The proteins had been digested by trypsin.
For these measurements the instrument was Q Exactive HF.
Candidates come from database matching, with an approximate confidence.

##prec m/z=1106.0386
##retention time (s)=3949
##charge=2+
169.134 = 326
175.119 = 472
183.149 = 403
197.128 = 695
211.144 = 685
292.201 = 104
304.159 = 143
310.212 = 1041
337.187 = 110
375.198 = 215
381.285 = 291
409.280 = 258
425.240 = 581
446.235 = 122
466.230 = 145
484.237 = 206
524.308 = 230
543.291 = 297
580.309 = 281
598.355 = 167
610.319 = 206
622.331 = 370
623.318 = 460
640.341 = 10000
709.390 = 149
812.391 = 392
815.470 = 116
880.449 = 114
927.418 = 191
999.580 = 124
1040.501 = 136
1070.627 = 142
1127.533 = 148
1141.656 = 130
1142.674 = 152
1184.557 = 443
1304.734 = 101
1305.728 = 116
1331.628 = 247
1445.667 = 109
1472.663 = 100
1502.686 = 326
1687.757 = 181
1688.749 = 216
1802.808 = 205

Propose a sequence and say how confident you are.
VPLVDGQGNFGSIDGDPPAAER - 99%

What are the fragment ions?
- y1, 175.12
- y2, 304.16
- y3, 375.20
- y4, 446.24
- y5, 543.29
- y6, 640.34
- y8, 812.39
- y9, 927.42
- y10, 1040.50
- y11, 1127.53
- y12, 1184.56
- y13, 1331.63
- y14, 1445.67
- y15, 1502.69
- y17, 1687.76
- y18, 1802.81
- b2, 197.13
- b3, 310.21
- b4, 409.28
- b5, 524.31
- b7, 709.39
- b9, 880.45
- y6-H2O, 622.33
- y6-NH3, 623.32
- b3-H2O, 292.20
- a2, 169.13
- a4, 381.29
- internal-PL-CO, 183.15
- internal-PL, 211.14
- internal-PPAA, 337.19
- internal-PLVD, 425.24
- internal-PPAAE, 466.23
- internal-PLVDGQ, 610.32
- y17 M+1, 1688.75

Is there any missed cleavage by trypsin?
Count: 0.

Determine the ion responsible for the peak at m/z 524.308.
The identity of the m/z 524.308 peak is b5: the first 5 residues (VPLVD), charge 1+.